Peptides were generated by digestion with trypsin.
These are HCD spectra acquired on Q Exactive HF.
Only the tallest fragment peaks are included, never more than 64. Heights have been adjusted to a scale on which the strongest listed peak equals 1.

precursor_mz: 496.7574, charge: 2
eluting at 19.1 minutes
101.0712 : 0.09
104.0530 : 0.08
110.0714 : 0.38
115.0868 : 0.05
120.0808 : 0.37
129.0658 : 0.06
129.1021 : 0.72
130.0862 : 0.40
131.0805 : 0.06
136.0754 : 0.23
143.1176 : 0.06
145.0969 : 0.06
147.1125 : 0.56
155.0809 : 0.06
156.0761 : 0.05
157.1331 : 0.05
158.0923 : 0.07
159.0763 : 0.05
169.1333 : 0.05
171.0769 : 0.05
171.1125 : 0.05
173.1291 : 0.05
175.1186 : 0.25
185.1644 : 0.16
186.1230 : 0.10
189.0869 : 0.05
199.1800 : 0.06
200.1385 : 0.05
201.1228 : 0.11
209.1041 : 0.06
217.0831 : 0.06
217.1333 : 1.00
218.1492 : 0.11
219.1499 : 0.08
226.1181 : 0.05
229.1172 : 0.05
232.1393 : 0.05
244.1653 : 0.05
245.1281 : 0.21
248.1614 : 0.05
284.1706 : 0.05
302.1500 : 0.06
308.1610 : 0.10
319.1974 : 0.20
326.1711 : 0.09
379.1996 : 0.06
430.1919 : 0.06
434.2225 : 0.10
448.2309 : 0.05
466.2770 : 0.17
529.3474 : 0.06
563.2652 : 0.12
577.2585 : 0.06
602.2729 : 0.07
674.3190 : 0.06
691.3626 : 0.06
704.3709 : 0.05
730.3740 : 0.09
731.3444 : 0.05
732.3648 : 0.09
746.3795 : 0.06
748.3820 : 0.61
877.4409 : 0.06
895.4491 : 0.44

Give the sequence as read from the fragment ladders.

Neutral precursor mass: 991.500 Da, from m/z 496.7574 at charge 2+.

y ions: C-terminus first, starting mass water plus a proton (19.018):
y1 147.1125: +128.0947 = K
y2 218.1492: +71.0367 = A
y3 319.1974: +101.0482 = T
y4 434.2225: +115.0251 = D
y5 563.2652: +129.0427 = E
y6 691.3626: +128.0974 = K
y7 748.3820: +57.0194 = G
y8 895.4491: +147.0671 = F
Step from the last y ion to MH+: 97.06 = P

Here is the b series, read from the N-terminus and starting from a proton (1.007):
b2 245.1281: +244.1208 = a mass that would fit F + P, or L/I + M
b3 302.1500: +57.0219 = G
b? 674.3190: +372.1690 = maybe W + W
From the final b ion to the full peptide (MH+, water subtracted): 300.18 = a gap (residues unknown)

PFGKEDTAK matches; calculated mass 991.497 Da.

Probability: 99%
Peak identities: 120.0808 is imm. F, 129.1021 is y1-H2O, 130.0862 is y1-NH3, 147.1125 is y1, 186.1230 is internal GK, 189.0869 is internal DT-CO, 200.1385 is y2-H2O, 201.1228 is y2-NH3, 209.1041 is y4-NH3++, 217.0831 is internal DT, 217.1333 is a2, 218.1492 is y2, 245.1281 is b2, 302.1500 is b3, 319.1974 is y3, 430.1919 is internal GKED, 434.2225 is y4, 448.2309 is y8++, 563.2652 is y5, 674.3190 is b6, 691.3626 is y6, 730.3740 is y7-H2O, 748.3820 is y7, 877.4409 is y8-H2O, 895.4491 is y8